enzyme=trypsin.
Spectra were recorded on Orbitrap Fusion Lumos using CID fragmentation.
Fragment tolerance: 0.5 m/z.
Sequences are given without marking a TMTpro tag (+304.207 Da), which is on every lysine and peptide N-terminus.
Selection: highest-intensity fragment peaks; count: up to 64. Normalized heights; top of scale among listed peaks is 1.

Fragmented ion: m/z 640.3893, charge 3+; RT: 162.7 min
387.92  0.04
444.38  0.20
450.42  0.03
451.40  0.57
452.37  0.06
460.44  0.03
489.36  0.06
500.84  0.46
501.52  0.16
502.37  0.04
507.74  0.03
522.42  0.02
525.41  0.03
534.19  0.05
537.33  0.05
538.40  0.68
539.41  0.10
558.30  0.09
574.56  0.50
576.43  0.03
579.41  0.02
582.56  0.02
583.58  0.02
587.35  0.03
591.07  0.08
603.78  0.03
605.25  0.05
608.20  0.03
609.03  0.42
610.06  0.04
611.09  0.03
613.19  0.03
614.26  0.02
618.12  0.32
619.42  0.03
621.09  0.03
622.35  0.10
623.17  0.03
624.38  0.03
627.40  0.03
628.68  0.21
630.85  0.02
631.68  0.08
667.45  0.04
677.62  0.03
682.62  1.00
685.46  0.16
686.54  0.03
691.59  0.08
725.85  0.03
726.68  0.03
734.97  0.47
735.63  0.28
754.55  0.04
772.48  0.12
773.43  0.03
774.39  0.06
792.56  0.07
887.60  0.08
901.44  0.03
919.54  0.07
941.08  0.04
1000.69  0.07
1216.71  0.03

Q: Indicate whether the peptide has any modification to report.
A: No.

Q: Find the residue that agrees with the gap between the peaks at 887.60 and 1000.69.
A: Spacing 113.09 -> leucine or isoleucine (L/I), residue mass 113.08.

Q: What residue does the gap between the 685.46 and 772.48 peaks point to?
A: The gap comes to 87.02. The residue that fits is serine (S), residue mass 87.03.

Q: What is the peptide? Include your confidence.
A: DLLQIIFSFSK
P(correct): 0.99

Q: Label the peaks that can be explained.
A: 444.38 (b5 2+), 451.40 (y1), 452.37 (y1 isotope), 460.44 (y5 2+), 500.84 (b6 2+), 538.40 (y2), 539.41 (y2 isotope), 574.56 (b7 2+), 609.03 (b8-H2O 2+), 618.12 (b8 2+), 667.45 (y3-H2O), 682.62 (b9-H2O 2+), 685.46 (y3), 686.54 (y3 isotope), 691.59 (b9 2+), 734.97 (b10 2+), 754.55 (y4-H2O), 772.48 (y4), 773.43 (y4 isotope), 887.60 (b5), 919.54 (y5), 1000.69 (b6)